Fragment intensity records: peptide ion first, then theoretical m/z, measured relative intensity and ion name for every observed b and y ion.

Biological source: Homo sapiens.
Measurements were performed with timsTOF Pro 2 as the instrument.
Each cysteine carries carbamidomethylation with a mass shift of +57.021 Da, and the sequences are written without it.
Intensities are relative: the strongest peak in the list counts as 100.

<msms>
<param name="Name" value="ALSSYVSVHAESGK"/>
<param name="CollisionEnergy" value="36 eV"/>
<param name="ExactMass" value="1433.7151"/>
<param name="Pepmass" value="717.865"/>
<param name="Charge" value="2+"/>
<mz>272.160 359.193 420.209 491.246 621.324 628.305 708.356 727.373 814.405 913.474 944.484 1076.537 1163.569 1250.601</mz>
<intensity>69 79 100 60 36 64 73 91 86 35 26 27 45 32</intensity>
<label>"b3" "b4" "y4" "y5" "b6" "y6" "b7" "y7" "y8" "y9" "b9" "y10" "y11" "y12"</label>
</msms>

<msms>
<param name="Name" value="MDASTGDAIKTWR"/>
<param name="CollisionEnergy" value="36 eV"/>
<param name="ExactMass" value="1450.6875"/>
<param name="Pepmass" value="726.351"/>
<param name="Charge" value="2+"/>
<mz>247.075 361.198 506.192 590.341 703.425 749.277 774.462 862.361 889.489 946.510 1047.558 1134.590 1205.627</mz>
<intensity>58 56 70 87 49 31 81 100 62 26 53 53 12</intensity>
<label>"b2" "y2" "b5" "y4" "y5" "b8" "y6" "b9" "y7" "y8" "y9" "y10" "y11"</label>
</msms>

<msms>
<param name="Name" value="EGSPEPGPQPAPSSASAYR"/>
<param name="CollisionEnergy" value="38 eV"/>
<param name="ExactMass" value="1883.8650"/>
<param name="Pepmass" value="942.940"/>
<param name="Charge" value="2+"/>
<mz>496.251 500.199 654.273 741.353 838.405 879.384 909.442 1006.495 1231.607</mz>
<intensity>100 71 66 14 84 52 44 80 67</intensity>
<label>"y4" "b5" "b7" "y7" "y8" "b9" "y9" "y10" "y12"</label>
</msms>

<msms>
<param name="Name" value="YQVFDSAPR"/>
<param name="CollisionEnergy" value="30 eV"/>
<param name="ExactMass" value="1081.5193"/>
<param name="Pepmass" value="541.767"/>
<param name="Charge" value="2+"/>
<mz>272.172 292.129 391.198 430.241 538.266 545.268 692.336 791.405 919.463</mz>
<intensity>29 51 52 30 23 15 58 100 30</intensity>
<label>"y2" "b2" "b3" "y4" "b4" "y5" "y6" "y7" "y8"</label>
</msms>

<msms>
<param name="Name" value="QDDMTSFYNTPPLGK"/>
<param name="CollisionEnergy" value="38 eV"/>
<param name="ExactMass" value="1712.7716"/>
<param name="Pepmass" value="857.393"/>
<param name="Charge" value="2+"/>
<mz>414.271 490.160 511.324 591.208 612.372 678.240 825.308 889.478 988.372 1036.546 1123.578 1203.462</mz>
<intensity>52 21 100 24 32 7 8 36 35 41 17 26</intensity>
<label>"y4" "b4" "y5" "b5" "y6" "b6" "b7" "y8" "b8" "y9" "y10" "b10"</label>
</msms>

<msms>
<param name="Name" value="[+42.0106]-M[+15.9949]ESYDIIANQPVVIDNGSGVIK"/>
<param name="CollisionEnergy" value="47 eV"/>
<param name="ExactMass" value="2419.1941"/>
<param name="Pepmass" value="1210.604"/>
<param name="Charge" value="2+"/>
<mz>260.197 406.128 416.287 503.319 560.340 569.191 674.383 684.218 789.410 797.302 902.494 910.386 981.423 1001.563 1095.466 1100.631 1197.684 1223.525 1325.742 1419.646 1439.785 1623.906</mz>
<intensity>83 35 40 74 42 30 43 100 62 56 51 83 28 47 11 50 49 73 45 14 25 23</intensity>
<label>"y2" "b3" "y4" "y5" "y6" "b4" "y7" "b5" "y8" "b6" "y9" "b7" "b8" "y10" "b9" "y11" "y12" "b10" "y13" "b12" "y14" "y16"</label>
</msms>

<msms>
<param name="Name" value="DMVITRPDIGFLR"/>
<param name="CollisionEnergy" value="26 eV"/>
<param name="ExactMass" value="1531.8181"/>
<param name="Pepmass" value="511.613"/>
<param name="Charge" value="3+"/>
<mz>247.075 346.143 435.271 492.293 537.806 594.348 605.377 643.883 709.403 716.376 720.404 817.457 1098.561</mz>
<intensity>18 14 5 9 10 44 14 100 10 8 9 8 4</intensity>
<label>"b2" "b3" "y3" "y4" "y9++" "y10++" "y5" "y11++" "y12++" "b6" "y6" "y7" "b10"</label>
</msms>

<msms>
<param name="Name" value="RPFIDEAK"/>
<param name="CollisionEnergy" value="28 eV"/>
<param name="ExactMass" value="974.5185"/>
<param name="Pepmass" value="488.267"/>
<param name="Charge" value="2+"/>
<mz>218.150 347.193 401.230 462.219 514.314 575.304 629.341 722.372 758.383 819.425 829.420</mz>
<intensity>19 34 19 26 31 19 54 17 100 22 26</intensity>
<label>"y2" "y3" "b3" "y4" "b4" "y5" "b5" "y6" "b6" "y7" "b7"</label>
</msms>

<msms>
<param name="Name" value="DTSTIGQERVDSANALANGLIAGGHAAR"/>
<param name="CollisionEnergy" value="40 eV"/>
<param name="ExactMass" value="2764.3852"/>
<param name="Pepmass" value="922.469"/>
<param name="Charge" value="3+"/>
<mz>317.193 376.712 405.162 454.252 461.764 511.274 518.246 518.786 554.305 568.295 610.847 639.332 646.365 680.821 703.326 737.842 752.416 773.361 832.368 865.500 922.443 922.522 950.953 988.469 1036.565 1064.037 1087.538 1099.556 1107.602 1124.581 1220.686 1260.625 1296.144</mz>
<intensity>70 100 24 61 56 36 8 93 67 56 97 41 68 57 35 60 39 62 31 53 74 41 60 31 41 44 69 52 30 19 19 55 41</intensity>
<label>"y3" "y8++" "b4" "y4" "y10++" "y5" "b5" "y11++" "y12++" "y6" "y13++" "y7" "y14++" "b13++" "b7" "b14++" "y8" "b15++" "b8" "y9" "b18++" "y10" "b19++" "b9" "y11" "b21++" "b10" "b22++" "y12" "y23++" "y13" "b26++" "b27++"</label>
</msms>

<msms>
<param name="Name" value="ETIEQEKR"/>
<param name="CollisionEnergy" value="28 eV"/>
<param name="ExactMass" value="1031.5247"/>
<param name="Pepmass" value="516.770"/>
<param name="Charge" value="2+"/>
<mz>231.098 303.214 432.257 473.224 560.315 689.358 730.325 802.442 903.489</mz>
<intensity>29 15 34 40 55 100 27 53 6</intensity>
<label>"b2" "y2" "y3" "b4" "y4" "y5" "b6" "y6" "y7"</label>
</msms>

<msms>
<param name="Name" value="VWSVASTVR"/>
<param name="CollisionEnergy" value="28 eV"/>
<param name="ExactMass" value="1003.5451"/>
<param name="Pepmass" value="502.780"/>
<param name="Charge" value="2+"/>
<mz>274.187 286.155 373.187 375.235 462.267 533.304 543.293 632.373 719.405 905.484</mz>
<intensity>3 6 8 3 6 33 1 20 100 14</intensity>
<label>"y2" "b2" "b3" "y3" "y4" "y5" "b5" "y6" "y7" "y8"</label>
</msms>

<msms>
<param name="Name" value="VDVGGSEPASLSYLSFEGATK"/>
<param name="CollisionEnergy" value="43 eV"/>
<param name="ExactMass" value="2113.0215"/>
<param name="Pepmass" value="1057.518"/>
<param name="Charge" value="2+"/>
<mz>248.160 376.219 505.262 515.246 644.289 652.330 739.362 741.341 812.378 852.446 899.411 1012.495 1015.509 1102.542 1302.658 1375.674 1470.747</mz>
<intensity>62 50 51 47 100 11 40 12 52 26 12 53 39 26 28 52 49</intensity>
<label>"y2" "y4" "y5" "b6" "b7" "y6" "y7" "b8" "b9" "y8" "b10" "b11" "y9" "y10" "y12" "b14" "y14"</label>
</msms>